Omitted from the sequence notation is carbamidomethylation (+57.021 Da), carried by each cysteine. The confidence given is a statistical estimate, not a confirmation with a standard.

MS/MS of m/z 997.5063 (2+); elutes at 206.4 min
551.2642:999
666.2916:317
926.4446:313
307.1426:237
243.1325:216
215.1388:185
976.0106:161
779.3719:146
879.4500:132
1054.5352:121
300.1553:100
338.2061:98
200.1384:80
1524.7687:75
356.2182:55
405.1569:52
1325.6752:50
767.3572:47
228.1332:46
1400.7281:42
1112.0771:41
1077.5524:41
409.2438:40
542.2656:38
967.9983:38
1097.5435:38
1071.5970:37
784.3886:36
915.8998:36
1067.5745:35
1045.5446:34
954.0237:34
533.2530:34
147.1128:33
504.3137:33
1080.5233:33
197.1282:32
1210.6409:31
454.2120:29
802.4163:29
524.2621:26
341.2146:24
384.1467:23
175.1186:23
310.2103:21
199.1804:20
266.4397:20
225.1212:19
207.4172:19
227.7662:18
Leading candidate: ELLADQNLK(carb)FIDPFCK
How sure: high
Not ruled out: n/a
Share of listed intensity explained: 75%
Cleavages seen: 11 of 15
From protein: Ribosomal RNA processing protein 1 homolog B (RRP1B, Q14684)
Protein positions: 183-198
Observed mass: 1992.998 Da
Stretches of unproven order: E1-L2, A4-N7
Ions assigned:
| m/z | ion |
|---|---|
| 551.2642 | y4 |
| 666.2916 | y5 |
| 926.4446 | y7 |
| 307.1426 | y2 |
| 243.1325 | b2 |
| 215.1388 | a2 |
| 779.3719 | y6 |
| 879.4500 | b8-H2O |
| 300.1553 | int. LAD |
| 338.2061 | b3-H2O |
| 200.1384 | int. NL-CO |
| 356.2182 | b3 |
| 405.1569 | int. PFC |
| 767.3572 | b7-NH3 |
| 228.1332 | int. NL |
| 409.2438 | b4-H2O |
| 1097.5435 | y8 |
| 784.3886 | b7 |
| 533.2530 | y4-H2O |
| 147.1128 | y1 |
| 1080.5233 | y8-NH3 |
| 454.2120 | y3 |
| 225.1212 | b2-H2O |

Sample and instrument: The sample is from Homo sapiens. Recorded for this sample: strain: LoVo. Proteins were subjected to digestion with trypsin. Fragmentation was carried out by HCD.